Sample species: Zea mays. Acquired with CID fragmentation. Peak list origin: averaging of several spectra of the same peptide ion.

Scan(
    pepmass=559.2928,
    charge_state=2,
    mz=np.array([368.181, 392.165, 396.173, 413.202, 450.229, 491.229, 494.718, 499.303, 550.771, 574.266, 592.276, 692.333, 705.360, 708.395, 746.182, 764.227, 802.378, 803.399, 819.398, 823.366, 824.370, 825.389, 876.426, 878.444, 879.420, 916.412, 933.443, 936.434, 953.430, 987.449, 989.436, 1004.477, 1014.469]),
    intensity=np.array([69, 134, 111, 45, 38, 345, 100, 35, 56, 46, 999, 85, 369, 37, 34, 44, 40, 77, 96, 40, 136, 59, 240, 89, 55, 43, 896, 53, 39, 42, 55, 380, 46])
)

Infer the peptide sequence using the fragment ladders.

The precursor ion at m/z 559.2928 carries charge 2+, so its neutral mass is 1116.571 Da.

From a start of water plus a proton (19.018), the y ions read from the C-terminal end:
y ion 392.165: +373.147 = an unassigned stretch
y ion 491.229: +99.064 = V
y ion 592.276: +101.047 = T
y ion 705.360: +113.084 = L/I
y ion 819.398: +114.038 = N
y ion 876.426: +57.028 = G
y ion 933.443: +57.017 = G
y ion 1004.477: +71.034 = A
From the last y ion to the whole peptide (MH+): 113.10 = L/I

Sequence with mass gaps: LAGGNLTV[gap 373.147]. L is written for L/I.

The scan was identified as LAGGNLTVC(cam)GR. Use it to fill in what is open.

373.147 Da is C(cam)GR, whose residues add up to 373.153.
Peptide mass: 1116.571 Da (calculated).

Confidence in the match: almost certain, 99%
Assignments:
- 392.17: y3
- 413.20: b5
- 491.23: y4
- 550.77: precursor-NH3++
- 574.27: y5-H2O
- 592.28: y5
- 705.36: y6
- 708.40: b8-H2O
- 802.38: y7-NH3
- 819.40: y7
- 876.43: y8
- 916.41: y9-NH3
- 933.44: y9
- 987.45: y10-NH3
- 1004.48: y10